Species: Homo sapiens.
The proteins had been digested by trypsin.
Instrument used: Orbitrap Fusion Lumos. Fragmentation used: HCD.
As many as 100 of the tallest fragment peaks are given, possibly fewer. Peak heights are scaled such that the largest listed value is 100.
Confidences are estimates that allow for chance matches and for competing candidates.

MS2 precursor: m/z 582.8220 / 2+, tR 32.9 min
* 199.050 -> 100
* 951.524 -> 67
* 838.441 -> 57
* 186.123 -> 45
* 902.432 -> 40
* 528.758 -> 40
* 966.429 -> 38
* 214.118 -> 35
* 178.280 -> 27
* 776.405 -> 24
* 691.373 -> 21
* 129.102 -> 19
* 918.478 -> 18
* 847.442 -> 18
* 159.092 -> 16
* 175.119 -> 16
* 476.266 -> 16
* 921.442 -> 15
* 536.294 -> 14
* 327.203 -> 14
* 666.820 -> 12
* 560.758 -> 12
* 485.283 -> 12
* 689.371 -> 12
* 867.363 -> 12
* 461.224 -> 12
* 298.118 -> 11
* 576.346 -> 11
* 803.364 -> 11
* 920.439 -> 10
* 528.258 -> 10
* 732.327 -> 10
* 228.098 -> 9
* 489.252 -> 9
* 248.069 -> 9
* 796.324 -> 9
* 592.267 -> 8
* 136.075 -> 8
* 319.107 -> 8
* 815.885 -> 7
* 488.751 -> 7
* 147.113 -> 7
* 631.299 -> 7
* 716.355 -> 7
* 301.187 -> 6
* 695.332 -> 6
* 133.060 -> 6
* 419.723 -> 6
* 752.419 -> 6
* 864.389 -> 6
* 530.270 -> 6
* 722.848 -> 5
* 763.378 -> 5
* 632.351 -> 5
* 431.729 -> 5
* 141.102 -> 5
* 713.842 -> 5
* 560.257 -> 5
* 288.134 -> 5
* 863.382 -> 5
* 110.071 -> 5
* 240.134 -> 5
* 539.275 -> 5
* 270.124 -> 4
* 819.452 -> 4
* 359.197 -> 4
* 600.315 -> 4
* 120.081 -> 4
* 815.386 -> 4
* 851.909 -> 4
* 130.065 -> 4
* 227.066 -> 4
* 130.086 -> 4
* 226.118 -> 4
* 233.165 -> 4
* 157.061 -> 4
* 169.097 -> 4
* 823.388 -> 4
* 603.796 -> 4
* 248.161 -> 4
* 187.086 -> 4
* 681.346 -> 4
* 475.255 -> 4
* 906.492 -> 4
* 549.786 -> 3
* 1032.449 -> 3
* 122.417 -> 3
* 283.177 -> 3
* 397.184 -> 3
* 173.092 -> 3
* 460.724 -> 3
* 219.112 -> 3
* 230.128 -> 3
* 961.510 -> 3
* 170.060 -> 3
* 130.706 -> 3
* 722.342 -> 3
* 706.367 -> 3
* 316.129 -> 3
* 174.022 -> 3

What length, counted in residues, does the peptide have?
It has 10 residues.

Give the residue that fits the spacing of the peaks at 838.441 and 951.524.
The match is leucine or isoleucine (L/I): gap 113.083, residue mass 113.084.

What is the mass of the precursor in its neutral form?
The value is 1163.629 Da, the product of (m/z − 1.00728) and 2.

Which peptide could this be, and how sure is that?
NVLFDSSVKR, probability 99%

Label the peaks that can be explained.
120.08 = Imm-F, 175.12 = y1, 186.12 = a2, 214.12 = b2, 327.20 = b3, 419.72 = y7^2, 475.26 = internal-VLFD, 476.27 = y8^2, 576.35 = y5, 691.37 = y6, 838.44 = y7, 951.52 = y8

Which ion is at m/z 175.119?
The signal at m/z 175.119 is annotated y1: the last residue (R), charge 1+.